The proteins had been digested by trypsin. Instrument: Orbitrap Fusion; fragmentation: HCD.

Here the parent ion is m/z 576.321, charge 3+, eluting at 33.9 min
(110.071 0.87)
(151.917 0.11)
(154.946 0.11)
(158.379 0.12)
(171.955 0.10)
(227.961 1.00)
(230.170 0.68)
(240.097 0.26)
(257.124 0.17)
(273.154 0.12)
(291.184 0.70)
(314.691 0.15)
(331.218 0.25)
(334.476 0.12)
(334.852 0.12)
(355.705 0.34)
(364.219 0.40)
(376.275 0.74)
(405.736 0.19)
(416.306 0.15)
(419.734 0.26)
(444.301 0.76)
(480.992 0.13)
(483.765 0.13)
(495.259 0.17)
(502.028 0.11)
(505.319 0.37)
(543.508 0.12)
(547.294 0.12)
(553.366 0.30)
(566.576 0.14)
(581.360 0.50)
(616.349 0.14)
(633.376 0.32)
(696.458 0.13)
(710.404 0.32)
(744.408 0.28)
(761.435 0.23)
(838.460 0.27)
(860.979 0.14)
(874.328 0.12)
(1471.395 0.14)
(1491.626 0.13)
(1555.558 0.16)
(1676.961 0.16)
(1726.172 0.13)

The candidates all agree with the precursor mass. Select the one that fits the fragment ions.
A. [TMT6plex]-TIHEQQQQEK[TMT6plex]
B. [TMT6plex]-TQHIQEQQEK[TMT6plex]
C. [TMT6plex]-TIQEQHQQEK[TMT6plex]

A. Compare the matched b and y ions: 13 for A, 6 for B and 7 for C.

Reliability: very high, 99%
What each peak is: 376.275 y1, 505.319 y2, 633.376 y3, 761.435 y4, 331.218 b1, 444.301 b2, 581.360 b3, 291.184 b3^2+, 710.404 b4, 355.705 b4^2+, 838.460 b5, 419.734 b5^2+, 483.765 b6^2+, 616.349 y3-NH3, 744.408 y4-NH3, 416.306 a2, 553.366 a3, 257.124 int(QQ), 110.071 imm. H, 230.170 tag ion